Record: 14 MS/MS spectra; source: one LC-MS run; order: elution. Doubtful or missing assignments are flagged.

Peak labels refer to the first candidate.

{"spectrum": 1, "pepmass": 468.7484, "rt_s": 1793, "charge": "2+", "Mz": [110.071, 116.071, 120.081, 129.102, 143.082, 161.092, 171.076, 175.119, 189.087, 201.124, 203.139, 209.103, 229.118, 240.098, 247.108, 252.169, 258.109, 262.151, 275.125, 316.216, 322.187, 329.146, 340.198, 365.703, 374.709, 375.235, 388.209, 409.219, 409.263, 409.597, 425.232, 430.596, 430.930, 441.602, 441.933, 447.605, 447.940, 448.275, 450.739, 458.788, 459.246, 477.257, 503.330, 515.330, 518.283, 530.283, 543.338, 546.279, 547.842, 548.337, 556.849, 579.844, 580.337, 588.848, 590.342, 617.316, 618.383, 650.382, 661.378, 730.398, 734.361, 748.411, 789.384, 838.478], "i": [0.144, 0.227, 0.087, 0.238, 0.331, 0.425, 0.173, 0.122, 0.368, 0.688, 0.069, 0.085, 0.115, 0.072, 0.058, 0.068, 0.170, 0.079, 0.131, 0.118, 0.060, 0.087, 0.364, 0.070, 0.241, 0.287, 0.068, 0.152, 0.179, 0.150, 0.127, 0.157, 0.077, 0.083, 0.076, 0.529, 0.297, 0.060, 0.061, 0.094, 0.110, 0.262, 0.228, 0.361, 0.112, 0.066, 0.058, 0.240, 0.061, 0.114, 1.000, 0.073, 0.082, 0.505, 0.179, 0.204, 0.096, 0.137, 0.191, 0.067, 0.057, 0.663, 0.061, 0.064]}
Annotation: 748.411 (y7), 161.092 (a2), 189.087 (b2), 340.198 (y3), 477.257 (y4), 374.709 (y7^2), 661.378 (y6), 590.342 (y5), 171.076 (b2-H2O), 258.109 (b3-H2O), 409.219 (SALH internal), 110.071 (H immonium), 425.232 (y8^2), 459.246 (y4-H2O), 329.146 (b4-H2O), 365.703 (y7-H2O^2), 203.139 (y2), 388.209 (LHH internal), 730.398 (y7-H2O), 322.187 (y3-H2O), 734.361 (b7)
Suggested sequence: STSALHHAL
Posterior probability: 99%

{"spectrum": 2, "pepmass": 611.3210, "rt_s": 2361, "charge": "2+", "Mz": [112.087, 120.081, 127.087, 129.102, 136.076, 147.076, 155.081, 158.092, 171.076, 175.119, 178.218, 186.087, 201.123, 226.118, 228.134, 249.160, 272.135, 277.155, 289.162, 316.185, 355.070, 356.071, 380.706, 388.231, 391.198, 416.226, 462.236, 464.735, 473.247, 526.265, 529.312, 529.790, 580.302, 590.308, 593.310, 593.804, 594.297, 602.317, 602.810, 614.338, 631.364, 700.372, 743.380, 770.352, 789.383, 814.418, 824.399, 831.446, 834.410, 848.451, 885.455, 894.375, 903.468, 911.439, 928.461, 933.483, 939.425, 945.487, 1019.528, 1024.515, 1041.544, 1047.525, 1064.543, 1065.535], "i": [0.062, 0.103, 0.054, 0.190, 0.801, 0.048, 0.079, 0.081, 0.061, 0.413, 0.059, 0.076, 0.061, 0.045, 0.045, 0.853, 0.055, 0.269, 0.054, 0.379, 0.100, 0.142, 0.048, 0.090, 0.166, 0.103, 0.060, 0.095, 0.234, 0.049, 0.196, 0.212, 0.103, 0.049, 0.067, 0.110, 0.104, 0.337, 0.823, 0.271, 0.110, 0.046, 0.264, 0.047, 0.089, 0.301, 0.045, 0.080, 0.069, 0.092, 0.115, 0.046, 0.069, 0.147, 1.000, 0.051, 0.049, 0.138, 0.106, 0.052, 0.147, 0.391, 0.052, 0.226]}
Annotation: 928.461 (y8-NH3), 249.160 (a2), 602.810 (p-NH3^2), 136.076 (Y immonium), 175.119 (y1), 1047.525 (b9), 316.185 (y5^2), 602.317 (p-H2O^2), 814.418 (y7-NH3), 614.338 (y5-NH3), 277.155 (b2), 743.380 (y6-NH3), 473.247 (y8^2), 529.790 (y9^2), 391.198 (b3), 1041.544 (y9-NH3), 945.487 (y8), 631.364 (y5), 1019.528 (a9), 416.226 (y7^2), 464.735 (y8-NH3^2), 388.231 (y3), 158.092 (y1-NH3), 831.446 (y7), 186.087 (NA internal), 834.410 (b7), 112.087 (R-NH3 immonium), 462.236 (b4), 272.135 (y2-NH3), 289.162 (y2), 933.483 (b8), 380.706 (y6^2), 228.134 (LN internal)
Suggested sequence: YLNAESRVNR
Posterior probability: 99%

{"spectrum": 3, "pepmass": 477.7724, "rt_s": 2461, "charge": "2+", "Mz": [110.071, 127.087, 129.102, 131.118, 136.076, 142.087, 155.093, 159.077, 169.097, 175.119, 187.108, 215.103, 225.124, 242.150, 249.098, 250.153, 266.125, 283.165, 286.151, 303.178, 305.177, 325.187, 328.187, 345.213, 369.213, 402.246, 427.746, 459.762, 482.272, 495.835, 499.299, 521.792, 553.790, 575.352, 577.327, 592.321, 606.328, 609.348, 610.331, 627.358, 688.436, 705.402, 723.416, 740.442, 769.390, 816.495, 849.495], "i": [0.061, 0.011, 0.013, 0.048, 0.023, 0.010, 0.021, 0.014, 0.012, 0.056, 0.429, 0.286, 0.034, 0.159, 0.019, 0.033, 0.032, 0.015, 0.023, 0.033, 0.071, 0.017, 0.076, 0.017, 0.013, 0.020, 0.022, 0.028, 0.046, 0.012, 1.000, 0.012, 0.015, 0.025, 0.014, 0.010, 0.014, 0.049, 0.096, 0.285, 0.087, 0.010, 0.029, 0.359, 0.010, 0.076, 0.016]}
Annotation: 499.299 (y4), 187.108 (a2), 740.442 (y6), 215.103 (b2), 627.358 (y5), 242.150 (LQ internal), 610.331 (y5-NH3), 328.187 (b3), 175.119 (y1), 482.272 (y4-NH3), 250.153 (y4^2), 303.178 (y2), 723.416 (y6-NH3), 286.151 (y2-NH3), 402.246 (y3), 325.187 (QPV internal)
Suggested sequence: DVLQPVQR
Posterior probability: 99%

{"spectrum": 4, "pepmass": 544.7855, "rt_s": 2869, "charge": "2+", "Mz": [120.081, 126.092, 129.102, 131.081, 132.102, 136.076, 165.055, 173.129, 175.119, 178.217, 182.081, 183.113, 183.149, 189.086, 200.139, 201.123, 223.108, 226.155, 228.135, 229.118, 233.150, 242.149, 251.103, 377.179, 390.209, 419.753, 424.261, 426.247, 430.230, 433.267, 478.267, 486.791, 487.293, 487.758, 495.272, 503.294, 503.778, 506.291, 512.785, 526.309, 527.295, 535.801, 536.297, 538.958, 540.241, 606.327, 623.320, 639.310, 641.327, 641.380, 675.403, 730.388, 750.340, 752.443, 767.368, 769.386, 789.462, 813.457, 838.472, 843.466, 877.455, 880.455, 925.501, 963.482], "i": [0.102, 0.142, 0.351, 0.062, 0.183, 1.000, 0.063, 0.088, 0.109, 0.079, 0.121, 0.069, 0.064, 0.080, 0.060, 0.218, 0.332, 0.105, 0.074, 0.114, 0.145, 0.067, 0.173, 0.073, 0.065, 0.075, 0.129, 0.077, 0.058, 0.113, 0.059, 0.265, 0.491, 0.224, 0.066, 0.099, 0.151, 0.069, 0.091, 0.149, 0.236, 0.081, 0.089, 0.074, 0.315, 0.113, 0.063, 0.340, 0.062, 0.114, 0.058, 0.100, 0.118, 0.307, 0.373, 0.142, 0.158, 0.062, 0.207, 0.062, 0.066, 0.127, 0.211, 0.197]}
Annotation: 136.076 (Y immonium), 223.108 (a2), 925.501 (y8), 838.472 (y7), 132.102 (y1), 251.103 (b2), 233.150 (y2), 769.386 (b6), 623.320 (b5-H2O), 641.327 (b5), 478.267 (SYKV internal), 430.230 (y4-H2O), 675.403 (y6)
Suggested sequence: YSYKVQSTI
Posterior probability: 99%

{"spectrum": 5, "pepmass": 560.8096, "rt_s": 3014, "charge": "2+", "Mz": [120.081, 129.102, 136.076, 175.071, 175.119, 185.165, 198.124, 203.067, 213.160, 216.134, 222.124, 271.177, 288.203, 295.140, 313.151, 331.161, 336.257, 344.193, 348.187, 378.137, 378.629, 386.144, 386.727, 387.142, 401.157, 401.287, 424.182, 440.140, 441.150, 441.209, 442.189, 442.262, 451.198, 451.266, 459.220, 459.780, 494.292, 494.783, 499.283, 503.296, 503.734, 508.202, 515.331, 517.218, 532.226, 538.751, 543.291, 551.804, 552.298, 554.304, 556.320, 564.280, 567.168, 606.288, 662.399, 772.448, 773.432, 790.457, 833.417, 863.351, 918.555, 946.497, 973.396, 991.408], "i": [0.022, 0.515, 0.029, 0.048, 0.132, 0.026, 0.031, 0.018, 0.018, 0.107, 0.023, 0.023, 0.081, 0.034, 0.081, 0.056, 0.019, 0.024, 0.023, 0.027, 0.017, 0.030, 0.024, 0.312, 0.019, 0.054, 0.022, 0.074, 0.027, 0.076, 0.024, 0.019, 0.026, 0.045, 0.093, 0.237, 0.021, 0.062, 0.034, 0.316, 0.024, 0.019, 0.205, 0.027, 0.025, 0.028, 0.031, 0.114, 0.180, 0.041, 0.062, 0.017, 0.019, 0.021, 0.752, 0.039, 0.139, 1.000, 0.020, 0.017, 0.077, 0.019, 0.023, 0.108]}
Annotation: 790.457 (y6), 662.399 (y5), 503.296 (y8^2), 459.780 (y7^2), 515.331 (y4), 552.298 (p-NH3^2), 773.432 (y6-NH3), 175.119 (y1), 551.804 (p-H2O^2), 216.134 (SK internal), 459.220 (b4), 288.203 (y2), 313.151 (b3-H2O), 918.555 (y7), 441.209 (b4-H2O), 494.783 (y8-NH3^2), 331.161 (b3), 401.287 (y3), 175.071 (a2), 451.266 (y7-NH3^2), 198.124 (SK-H2O internal), 344.193 (SKQ internal), 442.189 (b4-NH3), 271.177 (y2-NH3), 120.081 (F immonium), 494.292 (y8-H2O^2), 606.288 (b5), 833.417 (b7), 946.497 (b8), 203.067 (b2)
Suggested sequence: DSKQFNILR
Posterior probability: 99%

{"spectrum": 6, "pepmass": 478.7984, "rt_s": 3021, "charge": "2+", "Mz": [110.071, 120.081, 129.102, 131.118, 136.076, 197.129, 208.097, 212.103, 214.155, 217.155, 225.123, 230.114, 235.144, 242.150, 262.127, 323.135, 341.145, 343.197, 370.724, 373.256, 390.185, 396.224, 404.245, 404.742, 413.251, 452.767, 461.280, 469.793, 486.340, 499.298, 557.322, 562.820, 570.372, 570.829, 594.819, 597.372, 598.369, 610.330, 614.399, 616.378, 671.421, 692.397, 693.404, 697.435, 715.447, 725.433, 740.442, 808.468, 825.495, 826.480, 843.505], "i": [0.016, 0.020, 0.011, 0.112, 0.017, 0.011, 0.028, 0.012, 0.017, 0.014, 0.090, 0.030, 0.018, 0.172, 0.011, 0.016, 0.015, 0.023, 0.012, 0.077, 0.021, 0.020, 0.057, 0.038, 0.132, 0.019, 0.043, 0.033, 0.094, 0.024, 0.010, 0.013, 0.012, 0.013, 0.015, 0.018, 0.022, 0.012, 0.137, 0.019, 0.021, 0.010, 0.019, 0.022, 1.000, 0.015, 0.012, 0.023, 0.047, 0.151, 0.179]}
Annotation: 715.447 (y6), 843.505 (y7), 242.150 (b2), 826.480 (y7-NH3), 614.399 (y5), 413.251 (y7-H2O^2), 486.340 (y4), 225.123 (b2-NH3), 373.256 (y3), 825.495 (y7-H2O), 469.793 (p-H2O^2), 230.114 (QT internal), 499.298 (TQIR internal), 343.197 (b3), 697.435 (y6-H2O), 597.372 (y5-NH3), 214.155 (a2), 217.155 (y2), 212.103 (QT-H2O internal), 740.442 (b6), 370.724 (b6^2)
Suggested sequence: IQTQIRVV
Posterior probability: 99%

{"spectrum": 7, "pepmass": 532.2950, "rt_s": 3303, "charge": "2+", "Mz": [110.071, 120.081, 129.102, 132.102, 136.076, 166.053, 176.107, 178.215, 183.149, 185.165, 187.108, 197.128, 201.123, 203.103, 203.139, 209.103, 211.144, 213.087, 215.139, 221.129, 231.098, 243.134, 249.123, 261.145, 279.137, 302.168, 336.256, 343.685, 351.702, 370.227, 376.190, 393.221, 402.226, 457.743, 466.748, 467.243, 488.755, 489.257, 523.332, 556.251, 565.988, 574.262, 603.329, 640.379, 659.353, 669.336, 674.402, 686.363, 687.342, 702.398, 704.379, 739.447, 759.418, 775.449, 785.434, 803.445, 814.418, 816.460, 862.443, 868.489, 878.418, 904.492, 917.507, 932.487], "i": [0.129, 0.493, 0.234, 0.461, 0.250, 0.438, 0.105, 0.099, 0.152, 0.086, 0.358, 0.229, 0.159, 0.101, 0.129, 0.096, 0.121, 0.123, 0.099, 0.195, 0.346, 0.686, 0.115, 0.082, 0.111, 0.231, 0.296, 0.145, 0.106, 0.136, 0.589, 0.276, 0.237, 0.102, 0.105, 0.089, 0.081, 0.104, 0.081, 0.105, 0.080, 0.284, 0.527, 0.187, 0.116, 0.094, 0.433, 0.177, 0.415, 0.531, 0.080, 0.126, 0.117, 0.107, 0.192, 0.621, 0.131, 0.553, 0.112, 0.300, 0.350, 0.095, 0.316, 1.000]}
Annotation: 932.487 (b8), 243.134 (y2-H2O), 803.445 (b7), 702.398 (b6), 603.329 (b5), 132.102 (y1), 674.402 (a6), 187.108 (b2), 868.489 (b8-CH4SO), 393.221 (b7-H2O^2), 402.226 (b7^2), 302.168 (b5^2), 785.434 (b7-H2O), 739.447 (b7-CH4SO), 775.449 (a7), 351.702 (b6^2), 466.748 (b8^2), 457.743 (b8-H2O^2), 904.492 (a8), 261.145 (y2)
Suggested sequence: VSRLM(+15.99)VTEI
Posterior probability: 99%

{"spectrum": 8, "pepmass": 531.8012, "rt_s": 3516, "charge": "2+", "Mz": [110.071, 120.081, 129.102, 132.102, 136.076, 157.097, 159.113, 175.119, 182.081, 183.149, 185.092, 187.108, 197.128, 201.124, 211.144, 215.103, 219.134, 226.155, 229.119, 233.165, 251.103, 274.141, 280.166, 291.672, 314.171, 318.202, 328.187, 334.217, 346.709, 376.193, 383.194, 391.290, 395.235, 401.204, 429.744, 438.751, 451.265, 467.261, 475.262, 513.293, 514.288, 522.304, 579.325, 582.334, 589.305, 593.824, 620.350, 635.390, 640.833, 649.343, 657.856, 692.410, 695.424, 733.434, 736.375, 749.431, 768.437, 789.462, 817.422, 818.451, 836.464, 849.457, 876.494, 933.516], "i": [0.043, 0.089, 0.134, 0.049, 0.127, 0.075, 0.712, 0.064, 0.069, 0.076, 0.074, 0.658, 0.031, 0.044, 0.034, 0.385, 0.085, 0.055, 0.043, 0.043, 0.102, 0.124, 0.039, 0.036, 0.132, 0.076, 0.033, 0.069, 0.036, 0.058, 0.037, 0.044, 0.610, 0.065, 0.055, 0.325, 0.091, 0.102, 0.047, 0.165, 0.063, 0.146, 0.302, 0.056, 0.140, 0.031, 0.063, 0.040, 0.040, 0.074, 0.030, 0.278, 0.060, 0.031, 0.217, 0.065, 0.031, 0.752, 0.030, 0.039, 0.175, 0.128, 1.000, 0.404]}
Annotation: 876.494 (y7), 789.462 (y6), 159.113 (a2), 187.108 (b2), 395.235 (y6^2), 438.751 (y7^2), 579.325 (y4), 692.410 (y5), 136.076 (Y immonium), 274.141 (b3), 451.265 (y3), 183.149 (PL-CO internal), 157.097 (SP-CO internal), 185.092 (SP internal), 182.081 (y1), 429.744 (y7-H2O^2), 346.709 (y5^2), 211.144 (PL internal), 768.437 (b7)
Suggested sequence: SVSPLQRIY
Posterior probability: 99%

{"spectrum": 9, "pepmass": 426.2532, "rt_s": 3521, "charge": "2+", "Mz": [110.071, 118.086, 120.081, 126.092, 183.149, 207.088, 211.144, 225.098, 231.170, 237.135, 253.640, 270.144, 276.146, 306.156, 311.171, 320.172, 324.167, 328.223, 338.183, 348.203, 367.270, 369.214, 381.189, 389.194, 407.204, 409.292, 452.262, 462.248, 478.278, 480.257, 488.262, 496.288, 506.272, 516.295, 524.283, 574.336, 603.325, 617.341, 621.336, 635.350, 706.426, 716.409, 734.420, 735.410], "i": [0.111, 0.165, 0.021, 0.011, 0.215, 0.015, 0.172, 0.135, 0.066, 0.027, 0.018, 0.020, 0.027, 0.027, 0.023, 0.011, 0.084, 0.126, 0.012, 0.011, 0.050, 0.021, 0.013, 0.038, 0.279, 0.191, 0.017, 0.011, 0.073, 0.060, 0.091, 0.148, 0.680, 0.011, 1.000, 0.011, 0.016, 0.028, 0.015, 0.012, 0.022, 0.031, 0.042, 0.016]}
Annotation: 524.283 (b5), 506.272 (b5-H2O), 407.204 (b4-H2O), 183.149 (PL-CO internal), 211.144 (PL internal), 118.086 (y1), 496.288 (a5), 225.098 (b2), 328.223 (y3), 110.071 (H immonium), 324.167 (b3), 231.170 (y2), 734.420 (b7), 716.409 (b7-H2O), 306.156 (b3-H2O), 311.171 (b6^2), 706.426 (a7), 253.640 (b5-H2O^2), 603.325 (b6-H2O), 207.088 (b2-H2O), 621.336 (b6)
Suggested sequence: HSVTVPLV
Posterior probability: 99%

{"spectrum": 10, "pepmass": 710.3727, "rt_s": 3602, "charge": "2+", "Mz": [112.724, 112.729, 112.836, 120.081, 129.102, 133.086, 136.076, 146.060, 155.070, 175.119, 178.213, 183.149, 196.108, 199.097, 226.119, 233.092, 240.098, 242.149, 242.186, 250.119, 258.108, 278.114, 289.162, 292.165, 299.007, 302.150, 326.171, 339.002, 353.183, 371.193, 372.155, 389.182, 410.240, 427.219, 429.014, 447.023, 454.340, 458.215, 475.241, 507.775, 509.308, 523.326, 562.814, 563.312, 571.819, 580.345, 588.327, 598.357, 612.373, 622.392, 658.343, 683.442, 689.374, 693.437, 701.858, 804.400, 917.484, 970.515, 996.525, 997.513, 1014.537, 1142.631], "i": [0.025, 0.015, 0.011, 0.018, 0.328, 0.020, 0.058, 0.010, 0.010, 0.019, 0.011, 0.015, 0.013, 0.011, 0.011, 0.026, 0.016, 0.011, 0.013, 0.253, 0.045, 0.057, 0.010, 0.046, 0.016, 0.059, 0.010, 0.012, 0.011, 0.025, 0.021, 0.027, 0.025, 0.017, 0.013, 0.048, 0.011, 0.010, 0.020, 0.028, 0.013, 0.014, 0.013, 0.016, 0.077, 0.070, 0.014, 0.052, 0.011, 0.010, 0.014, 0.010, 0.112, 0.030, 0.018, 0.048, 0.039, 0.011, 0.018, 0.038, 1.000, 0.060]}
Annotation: 1014.537 (y8), 250.119 (a2), 689.374 (y5), 571.819 (y9^2), 1142.631 (y9), 136.076 (Y immonium), 278.114 (b2), 804.400 (y6), 292.165 (YK internal), 917.484 (y7), 997.513 (y8-NH3), 507.775 (y8^2), 389.182 (b3-NH3), 475.241 (y3), 175.119 (y1), 996.525 (y8-H2O), 701.858 (p-NH3^2), 427.219 (PLDT internal), 563.312 (y9-H2O^2+i), 588.327 (y4), 562.814 (y9-H2O^2), 289.162 (y2), 458.215 (y3-NH3), 326.171 (PLD internal)
Suggested sequence: NYKPLDTIWNR
Posterior probability: 99%

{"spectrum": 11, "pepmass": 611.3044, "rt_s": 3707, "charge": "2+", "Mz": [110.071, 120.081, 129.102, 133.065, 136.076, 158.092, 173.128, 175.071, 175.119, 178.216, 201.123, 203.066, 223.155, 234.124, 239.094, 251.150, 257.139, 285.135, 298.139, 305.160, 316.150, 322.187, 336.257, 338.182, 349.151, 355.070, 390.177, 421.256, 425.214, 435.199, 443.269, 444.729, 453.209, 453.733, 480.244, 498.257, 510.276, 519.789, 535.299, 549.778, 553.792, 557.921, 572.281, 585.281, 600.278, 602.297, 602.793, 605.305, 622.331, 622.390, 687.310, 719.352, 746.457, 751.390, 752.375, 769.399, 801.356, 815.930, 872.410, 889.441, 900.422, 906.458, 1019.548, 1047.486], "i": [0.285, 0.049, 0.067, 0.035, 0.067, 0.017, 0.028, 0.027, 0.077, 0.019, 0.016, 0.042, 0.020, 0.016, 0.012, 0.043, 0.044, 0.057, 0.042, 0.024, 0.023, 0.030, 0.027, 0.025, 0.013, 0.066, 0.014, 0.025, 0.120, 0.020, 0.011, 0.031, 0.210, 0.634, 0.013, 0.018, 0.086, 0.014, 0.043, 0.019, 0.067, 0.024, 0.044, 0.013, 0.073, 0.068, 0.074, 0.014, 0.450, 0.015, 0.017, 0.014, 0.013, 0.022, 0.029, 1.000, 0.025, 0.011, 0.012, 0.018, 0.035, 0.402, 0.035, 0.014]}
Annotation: 769.399 (y6), 453.733 (y7^2), 622.331 (y5), 906.458 (y7), 110.071 (H immonium), 453.209 (b4), 425.214 (a4), 510.276 (y8^2), 175.119 (y1), 602.793 (p-NH3^2), 600.278 (b5), 602.297 (p-H2O^2), 553.792 (y9^2), 285.135 (HF internal), 120.081 (F immonium), 572.281 (a5), 257.139 (HF-CO internal), 251.150 (LH internal), 535.299 (y4), 203.066 (b2), 298.139 (b3-H2O), 900.422 (b8), 1019.548 (y8), 444.729 (y7-H2O^2), 322.187 (y2), 752.375 (y6-NH3), 173.128 (SL-CO internal), 175.071 (a2), 338.182 (SLH internal), 801.356 (b7), 421.256 (y3), 305.160 (y2-NH3), 316.150 (b3), 751.390 (y6-H2O), 223.155 (LH-CO internal), 435.199 (b4-H2O), 158.092 (y1-NH3), 687.310 (b6), 201.123 (SL internal), 1047.486 (b9), 605.305 (y5-NH3), 349.151 (FSN internal)
Suggested sequence: DSLHFSNVFR
Posterior probability: 99%

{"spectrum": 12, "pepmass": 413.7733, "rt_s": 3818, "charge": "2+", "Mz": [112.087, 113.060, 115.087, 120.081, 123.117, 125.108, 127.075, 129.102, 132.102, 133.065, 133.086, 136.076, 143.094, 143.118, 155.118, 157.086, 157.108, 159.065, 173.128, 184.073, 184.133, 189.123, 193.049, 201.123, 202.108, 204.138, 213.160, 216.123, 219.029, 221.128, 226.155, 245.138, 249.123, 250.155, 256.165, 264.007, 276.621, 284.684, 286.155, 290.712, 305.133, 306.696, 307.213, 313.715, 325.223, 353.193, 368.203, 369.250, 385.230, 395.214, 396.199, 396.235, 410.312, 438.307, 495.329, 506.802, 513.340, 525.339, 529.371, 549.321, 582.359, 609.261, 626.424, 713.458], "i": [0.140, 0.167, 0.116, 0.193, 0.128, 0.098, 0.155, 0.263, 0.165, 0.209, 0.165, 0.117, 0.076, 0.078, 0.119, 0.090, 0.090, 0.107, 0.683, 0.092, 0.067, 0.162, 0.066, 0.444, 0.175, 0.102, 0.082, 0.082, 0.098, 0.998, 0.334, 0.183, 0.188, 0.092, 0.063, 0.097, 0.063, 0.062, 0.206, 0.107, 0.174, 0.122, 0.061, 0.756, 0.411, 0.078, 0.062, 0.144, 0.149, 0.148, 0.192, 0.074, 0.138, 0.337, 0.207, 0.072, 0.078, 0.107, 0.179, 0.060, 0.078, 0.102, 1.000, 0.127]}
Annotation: 626.424 (y6), 313.715 (y6^2), 173.128 (a2), 201.123 (b2), 325.223 (PKV internal), 438.307 (PKVL internal), 495.329 (PKVLG internal), 529.371 (y5), 132.102 (y1), 189.123 (y2), 713.458 (y7), 525.339 (b5)
Suggested sequence: LSPKVLGI
Posterior probability: 75%
Other possibilities: SIPVKGII [20%]

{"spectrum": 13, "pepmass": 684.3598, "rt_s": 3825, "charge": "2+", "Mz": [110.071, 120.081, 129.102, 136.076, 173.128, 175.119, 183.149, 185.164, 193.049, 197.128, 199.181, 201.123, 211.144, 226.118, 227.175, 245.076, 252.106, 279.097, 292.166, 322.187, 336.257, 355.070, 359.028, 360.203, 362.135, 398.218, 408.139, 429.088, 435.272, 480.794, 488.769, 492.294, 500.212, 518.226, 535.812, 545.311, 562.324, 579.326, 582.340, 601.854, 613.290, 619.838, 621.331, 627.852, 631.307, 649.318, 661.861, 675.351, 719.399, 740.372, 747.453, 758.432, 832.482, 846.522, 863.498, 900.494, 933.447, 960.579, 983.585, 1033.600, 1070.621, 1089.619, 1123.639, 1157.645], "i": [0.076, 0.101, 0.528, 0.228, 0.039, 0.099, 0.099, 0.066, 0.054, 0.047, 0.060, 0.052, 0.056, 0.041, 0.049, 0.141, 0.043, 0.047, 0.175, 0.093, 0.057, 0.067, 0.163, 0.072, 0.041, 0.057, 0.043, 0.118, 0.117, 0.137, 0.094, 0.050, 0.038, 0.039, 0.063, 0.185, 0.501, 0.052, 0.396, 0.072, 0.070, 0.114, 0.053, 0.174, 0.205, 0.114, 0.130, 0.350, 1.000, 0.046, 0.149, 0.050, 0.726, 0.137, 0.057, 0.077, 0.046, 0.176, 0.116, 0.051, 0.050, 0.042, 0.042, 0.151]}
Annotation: 719.399 (y5), 832.482 (y6), 562.324 (y8^2), 582.340 (y4), 675.351 (p-H2O^2), 136.076 (Y immonium), 631.307 (b5-H2O), 960.579 (y7), 292.166 (YK internal), 245.076 (b2), 480.794 (y7^2), 435.272 (y3), 619.838 (y9^2), 649.318 (b5), 120.081 (F immonium), 175.119 (y1), 322.187 (y2), 110.071 (H immonium), 360.203 (y5^2), 398.218 (LHF internal), 279.097 (DY internal), 933.447 (b7), 408.139 (b3), 1123.639 (y8), 518.226 (b4-H2O)
Suggested sequence: EDYKLHFIFR
Posterior probability: 99%
Probable second peptide in the scan: LPSSHVARLQIF, 2+, precursor 684.39. Ions: 211.144 (b2), 621.331 (b6), 747.453 (y6), 846.522 (y7), 983.585 (y8), 1089.619 (b10), 1157.645 (y10)

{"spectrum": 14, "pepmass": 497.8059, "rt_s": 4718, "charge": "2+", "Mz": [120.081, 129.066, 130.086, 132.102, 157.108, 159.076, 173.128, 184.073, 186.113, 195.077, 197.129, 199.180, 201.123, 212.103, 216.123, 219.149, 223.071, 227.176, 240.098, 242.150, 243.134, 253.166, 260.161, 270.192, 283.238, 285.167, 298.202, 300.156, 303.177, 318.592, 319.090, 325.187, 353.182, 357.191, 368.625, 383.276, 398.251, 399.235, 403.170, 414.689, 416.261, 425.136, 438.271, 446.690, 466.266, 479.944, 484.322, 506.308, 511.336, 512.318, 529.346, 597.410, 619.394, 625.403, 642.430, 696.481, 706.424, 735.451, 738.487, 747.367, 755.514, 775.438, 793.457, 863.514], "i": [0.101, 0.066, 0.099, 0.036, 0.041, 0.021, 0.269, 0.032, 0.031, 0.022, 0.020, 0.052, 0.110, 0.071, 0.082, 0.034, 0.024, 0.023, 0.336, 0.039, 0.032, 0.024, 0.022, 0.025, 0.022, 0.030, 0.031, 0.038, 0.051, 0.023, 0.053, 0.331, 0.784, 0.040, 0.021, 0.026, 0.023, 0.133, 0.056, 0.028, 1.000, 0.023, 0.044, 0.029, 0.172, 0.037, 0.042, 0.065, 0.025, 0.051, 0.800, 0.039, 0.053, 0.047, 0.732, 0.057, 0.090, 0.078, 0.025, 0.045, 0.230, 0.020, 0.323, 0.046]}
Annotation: 416.261 (y3), 529.346 (y4), 353.182 (b3), 642.430 (y5), 240.098 (b2), 325.187 (a3), 755.514 (y6), 466.266 (b4), 399.235 (y3-NH3), 735.451 (b6), 212.103 (a2), 199.180 (IL-CO internal), 512.318 (y4-NH3), 625.403 (y5-NH3), 863.514 (b7), 438.271 (a4), 242.150 (y2-H2O), 132.102 (y1), 243.134 (y2-NH3), 285.167 (RQ internal), 383.276 (LIR internal), 511.336 (y4-H2O), 738.487 (y6-NH3), 270.192 (IR internal), 223.071 (b2-NH3), 227.176 (IL internal), 398.251 (y3-H2O), 260.161 (y2)
Suggested sequence: (-17.03)-QQILIRQL
Posterior probability: 99%

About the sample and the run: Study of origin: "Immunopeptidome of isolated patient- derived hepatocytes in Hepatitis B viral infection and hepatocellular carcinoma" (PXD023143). The sample analysed here came from Homo sapiens. Sample conditions: extract: HLA-I bound peptides (immunoprecipitation). There was no protease digestion in this experiment. The mass spectrometer used was Orbitrap Fusion Lumos, with HCD as the fragmentation method.